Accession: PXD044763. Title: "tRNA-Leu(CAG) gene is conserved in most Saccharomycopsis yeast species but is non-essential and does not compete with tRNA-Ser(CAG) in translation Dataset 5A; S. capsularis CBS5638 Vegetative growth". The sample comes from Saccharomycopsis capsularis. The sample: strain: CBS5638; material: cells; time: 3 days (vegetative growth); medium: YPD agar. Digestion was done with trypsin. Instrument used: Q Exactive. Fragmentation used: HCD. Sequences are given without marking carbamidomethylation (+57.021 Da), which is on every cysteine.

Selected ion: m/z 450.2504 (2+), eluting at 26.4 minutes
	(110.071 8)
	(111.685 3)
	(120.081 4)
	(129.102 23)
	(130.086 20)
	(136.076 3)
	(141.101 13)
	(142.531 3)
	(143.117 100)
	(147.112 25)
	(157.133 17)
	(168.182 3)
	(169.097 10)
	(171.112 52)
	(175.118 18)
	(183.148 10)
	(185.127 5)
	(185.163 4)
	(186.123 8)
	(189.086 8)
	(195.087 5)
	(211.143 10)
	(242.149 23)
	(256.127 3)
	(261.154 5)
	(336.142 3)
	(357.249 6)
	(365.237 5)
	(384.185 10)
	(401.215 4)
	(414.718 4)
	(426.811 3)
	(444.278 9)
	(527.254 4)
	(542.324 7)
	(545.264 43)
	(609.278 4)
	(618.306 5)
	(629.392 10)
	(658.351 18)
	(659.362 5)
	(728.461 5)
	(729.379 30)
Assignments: y1 = 175.118; y3 = 401.215; y5 = 545.264; y6 = 658.351; y7 = 729.379; b2 = 171.112; b3 = 242.149; y3-NH3 = 384.185; y5-H2O = 527.254; a2 = 143.117; int. AL-CO = 157.133; int. AL = 185.127
Top hit: AVALGSPER
Posterior probability: 0.98
Modifications: none | Precursor error: -1.1 ppm | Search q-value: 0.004 | Residues the ladder does not order: A1-V2, G5-S6, P7-E8